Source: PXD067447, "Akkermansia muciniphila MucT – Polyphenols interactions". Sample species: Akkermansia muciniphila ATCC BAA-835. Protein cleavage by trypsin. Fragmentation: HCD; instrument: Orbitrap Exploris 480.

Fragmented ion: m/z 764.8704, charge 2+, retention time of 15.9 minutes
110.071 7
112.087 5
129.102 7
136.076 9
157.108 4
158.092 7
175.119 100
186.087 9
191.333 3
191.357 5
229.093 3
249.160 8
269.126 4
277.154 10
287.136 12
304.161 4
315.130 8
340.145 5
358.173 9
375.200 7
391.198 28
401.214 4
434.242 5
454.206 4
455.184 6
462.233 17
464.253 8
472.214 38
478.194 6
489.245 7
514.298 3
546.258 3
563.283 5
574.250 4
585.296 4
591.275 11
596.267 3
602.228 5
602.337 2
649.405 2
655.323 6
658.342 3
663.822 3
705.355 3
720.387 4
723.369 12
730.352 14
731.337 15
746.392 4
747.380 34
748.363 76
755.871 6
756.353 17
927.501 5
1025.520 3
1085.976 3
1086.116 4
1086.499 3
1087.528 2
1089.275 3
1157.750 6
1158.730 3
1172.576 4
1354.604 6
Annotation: y1+ 175.12, y2+ 304.16, y3+ 401.21, y4+ 514.30, y7+ 927.50, y7++ 464.25, b3+ 340.15, y1-H2O+ 157.11, y1-NH3+ 158.09, y2-NH3+ 287.14, y9-NH3+ 1172.58, y10-NH3++ 655.32, parent-H2O++ 755.87, parent-NH3++ 756.35, imm. H 110.07, imm. R-NH3 112.09
Putative IDs:
1) MAHFDQERIPER (confident)
Mods: none; Calculated mass: 1527.7252 Da; Precursor error: +0.7 ppm; Intensity explained: 31%; Measured neutral mass: 1527.726 Da; Order not fixed by the main ion series: M1-H3, F4-D5, Q6-R8